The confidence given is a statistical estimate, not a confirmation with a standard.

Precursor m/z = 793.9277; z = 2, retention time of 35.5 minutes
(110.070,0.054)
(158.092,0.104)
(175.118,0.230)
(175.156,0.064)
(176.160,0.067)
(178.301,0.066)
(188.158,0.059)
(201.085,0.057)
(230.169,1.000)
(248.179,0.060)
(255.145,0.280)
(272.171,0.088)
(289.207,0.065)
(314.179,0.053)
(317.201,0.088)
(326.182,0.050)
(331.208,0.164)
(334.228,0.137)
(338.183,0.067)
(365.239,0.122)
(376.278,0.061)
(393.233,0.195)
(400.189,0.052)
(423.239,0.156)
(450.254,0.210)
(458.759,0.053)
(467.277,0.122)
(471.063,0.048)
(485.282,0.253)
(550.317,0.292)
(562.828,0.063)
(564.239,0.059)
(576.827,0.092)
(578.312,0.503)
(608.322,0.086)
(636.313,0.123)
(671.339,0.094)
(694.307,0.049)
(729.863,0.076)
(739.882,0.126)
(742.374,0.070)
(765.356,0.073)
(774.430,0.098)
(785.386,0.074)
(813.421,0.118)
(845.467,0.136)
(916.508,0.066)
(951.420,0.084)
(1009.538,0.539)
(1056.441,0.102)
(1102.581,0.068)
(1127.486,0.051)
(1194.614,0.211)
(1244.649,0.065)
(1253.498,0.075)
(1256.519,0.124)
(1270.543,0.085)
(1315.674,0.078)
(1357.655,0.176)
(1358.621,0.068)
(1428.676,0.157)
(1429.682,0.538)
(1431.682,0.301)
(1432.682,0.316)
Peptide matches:
  [+229.1629]-YGQPVAAGEAAAPR (high)
Mods: a TMT 6/10/11-plex tag on the N-terminus
Elemental formula: C67[13C]4H112N19[15N]O21
Theoretical neutral mass: 1585.8415 Da
Precursor mass error: -0.4 ppm
Bond coverage: 10 of 13
Protein's organism: Mus musculus
Observed mass: 1585.841 Da
Order taken from the database: P4-V5, G8-E9
Peaks accounted for:
(110.070,0.054) = none
(158.092,0.104) = y1-NH3
(175.118,0.230) = y1
(175.156,0.064) = none
(176.160,0.067) = none
(178.301,0.066) = none
(188.158,0.059) = none
(201.085,0.057) = EA internal
(230.169,1.000) = whole tag
(248.179,0.060) = none
(255.145,0.280) = y2-NH3
(272.171,0.088) = y2
(289.207,0.065) = none
(314.179,0.053) = none
(317.201,0.088) = none
(326.182,0.050) = y3-NH3
(331.208,0.164) = none
(334.228,0.137) = none
(338.183,0.067) = none
(365.239,0.122) = a1
(376.278,0.061) = none
(393.233,0.195) = b1
(400.189,0.052) = none
(423.239,0.156) = none
(450.254,0.210) = b2
(458.759,0.053) = none
(467.277,0.122) = none
(471.063,0.048) = none
(485.282,0.253) = y5
(550.317,0.292) = a3
(562.828,0.063) = none
(564.239,0.059) = none
(576.827,0.092) = none
(578.312,0.503) = b3
(608.322,0.086) = none
(636.313,0.123) = none
(671.339,0.094) = y7
(694.307,0.049) = none
(729.863,0.076) = none
(739.882,0.126) = none
(742.374,0.070) = y8
(765.356,0.073) = none
(774.430,0.098) = b5
(785.386,0.074) = none
(813.421,0.118) = y9
(845.467,0.136) = b6
(916.508,0.066) = b7
(951.420,0.084) = none
(1009.538,0.539) = y11
(1056.441,0.102) = none
(1102.581,0.068) = b9
(1127.486,0.051) = none
(1194.614,0.211) = y13
(1244.649,0.065) = b11
(1253.498,0.075) = none
(1256.519,0.124) = none
(1270.543,0.085) = none
(1315.674,0.078) = b12
(1357.655,0.176) = none
(1358.621,0.068) = none
(1428.676,0.157) = none
(1429.682,0.538) = none
(1431.682,0.301) = none
(1432.682,0.316) = none

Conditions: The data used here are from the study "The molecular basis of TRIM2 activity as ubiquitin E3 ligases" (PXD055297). Organisms in this study: Homo sapiens and Mus musculus. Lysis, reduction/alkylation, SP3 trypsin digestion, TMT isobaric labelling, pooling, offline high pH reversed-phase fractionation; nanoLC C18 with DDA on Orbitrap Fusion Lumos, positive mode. The enzyme used for digestion was trypsin. Fragmentation | HCD.